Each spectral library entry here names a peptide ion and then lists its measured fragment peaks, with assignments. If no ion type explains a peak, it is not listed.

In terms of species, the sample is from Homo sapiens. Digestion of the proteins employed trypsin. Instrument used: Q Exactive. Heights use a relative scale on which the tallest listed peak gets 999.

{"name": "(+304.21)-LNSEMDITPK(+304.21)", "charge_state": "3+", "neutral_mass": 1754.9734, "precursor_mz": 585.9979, "peaks": [[305.214, 35, "cleaved tag"], [330.165, 39, "internal DIT"], [418.298, 73, "b1"], [451.318, 235, "y1"], [532.340, 60, "b2"], [548.372, 999, "y2"], [601.362, 28, "b3-H2O"], [619.373, 66, "b3"], [631.407, 16, "y3-H2O"], [649.419, 185, "y3"], [748.415, 320, "b4"], [879.453, 111, "b5"], [994.482, 779, "b6"]]}
Chance of being right: 0.99